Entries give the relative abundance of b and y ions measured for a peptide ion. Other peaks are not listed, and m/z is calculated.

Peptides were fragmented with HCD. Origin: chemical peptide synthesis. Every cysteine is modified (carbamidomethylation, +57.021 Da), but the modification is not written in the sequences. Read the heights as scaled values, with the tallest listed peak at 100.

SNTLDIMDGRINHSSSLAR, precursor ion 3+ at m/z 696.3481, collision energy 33
175.1190	8	y(1)
202.0822	28	b(2)
303.1299	20	b(3)
379.2012	2	y(7)^2+
531.2409	3	b(5)
533.3042	4	y(5)
599.3260	53	y(11)^2+
620.3362	7	y(6)
644.3250	2	b(6)
656.8395	18	y(12)^2+
722.3597	46	y(13)^2+
757.3951	3	y(7)
778.9017	53	y(14)^2+
836.4152	100	y(15)^2+
871.4380	3	y(8)
892.9572	37	y(16)^2+
943.4811	26	y(17)^2+
984.5221	2	y(9)

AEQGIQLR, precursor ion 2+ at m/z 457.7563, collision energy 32
175.1190	20	y(1)
201.0870	35	b(2)
265.1765	2	y(4)^2+
288.2030	24	y(2)
329.1456	4	b(3)
357.7165	2	y(6)^2+
386.1670	3	b(4)
416.2616	41	y(3)
529.3456	15	y(4)
586.3671	100	y(5)
714.4257	78	y(6)
843.4683	2	y(7)

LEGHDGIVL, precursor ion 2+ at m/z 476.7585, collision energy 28
132.1019	41	y(1)
231.1703	20	y(2)
243.1339	4	b(2)
305.1350	1	b(6)^2+
361.6770	3	b(7)^2+
437.2143	3	b(4)
552.2413	5	b(5)
609.2627	22	b(6)
710.3832	5	y(7)
722.3468	100	b(7)
821.4152	37	b(8)
839.4258	3	y(8)

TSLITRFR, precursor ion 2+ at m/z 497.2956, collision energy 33
175.1190	100	y(1)
189.0870	91	b(2)
290.1717	9	y(4)^2+
302.1711	44	b(3)
322.1874	36	y(2)
346.7137	23	y(5)^2+
403.2558	62	y(6)^2+
415.2551	9	b(4)
446.7718	81	y(7)^2+
478.2885	9	y(3)
516.3028	3	b(5)
579.3362	44	y(4)
672.4039	28	b(6)
692.4202	33	y(5)
805.5043	16	y(6)
819.4723	16	b(7)
892.5363	5	y(7)

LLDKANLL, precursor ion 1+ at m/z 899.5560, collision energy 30
227.1754	30	b(2)
342.2024	19	b(3)
470.2973	48	b(4)
541.3344	96	b(5)
558.3610	27	y(5)
655.3774	84	b(6)
673.3879	28	y(6)
768.4614	100	b(7)
786.4720	20	y(7)